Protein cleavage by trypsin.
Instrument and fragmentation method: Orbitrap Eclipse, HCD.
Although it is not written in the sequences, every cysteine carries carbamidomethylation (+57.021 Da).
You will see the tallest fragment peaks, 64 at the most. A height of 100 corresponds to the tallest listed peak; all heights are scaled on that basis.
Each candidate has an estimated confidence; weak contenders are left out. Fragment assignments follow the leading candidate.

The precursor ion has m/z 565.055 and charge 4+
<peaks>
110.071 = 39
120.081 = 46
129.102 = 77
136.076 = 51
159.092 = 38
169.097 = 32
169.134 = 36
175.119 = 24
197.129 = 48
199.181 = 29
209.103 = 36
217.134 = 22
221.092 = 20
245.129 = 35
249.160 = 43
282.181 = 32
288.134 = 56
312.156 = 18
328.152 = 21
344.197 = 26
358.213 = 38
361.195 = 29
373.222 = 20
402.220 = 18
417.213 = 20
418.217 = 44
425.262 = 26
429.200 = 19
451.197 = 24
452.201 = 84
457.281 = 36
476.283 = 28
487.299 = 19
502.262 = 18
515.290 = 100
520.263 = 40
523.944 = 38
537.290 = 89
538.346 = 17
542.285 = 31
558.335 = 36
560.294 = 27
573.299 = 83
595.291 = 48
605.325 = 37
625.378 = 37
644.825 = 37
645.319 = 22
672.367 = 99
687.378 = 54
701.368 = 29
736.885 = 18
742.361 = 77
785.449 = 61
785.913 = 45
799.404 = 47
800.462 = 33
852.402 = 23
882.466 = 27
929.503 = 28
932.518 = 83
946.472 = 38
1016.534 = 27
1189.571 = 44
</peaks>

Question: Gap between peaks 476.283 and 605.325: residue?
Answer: Observed difference: 129.042. Matching residue: glutamate (E). Residue mass: 129.043.

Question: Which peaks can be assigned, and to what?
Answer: 175.12 = y1 +R, 476.28 = y4 +LST, 605.33 = y5 +E, 799.40 = y7 +GH, 946.47 = y8 +F, 1189.57 = y10 +GW, 595.29 = y10^2, 644.83 = y11^2 +V, 701.37 = y12^2 +L, 736.89 = y13^2 +A, 523.94 = y14^3 +P, 209.10 = b2 +HA, 560.29 = b5 +HTI, 785.45 = b7 +KP, 1016.53 = y18-17^2, 328.15 = b3-18, 429.20 = b4-18, 542.29 = b5-18, 882.47 = b16-18^2, 282.18 = internal PAL, 110.07 = imm(H), 120.08 = imm(F), 159.09 = imm(W)

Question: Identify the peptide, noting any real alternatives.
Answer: HAHTIKPALVGWFGHELSTR
ID confidence: almost certain
Other candidates: none found
Likely also present: VPFLVAETPR [z=2] - 197.13 = b2, 344.20 = b3, 373.22 = y3, 457.28 = b4, 502.26 = y4, 573.30 = y5, 672.37 = y6, 932.52 = y8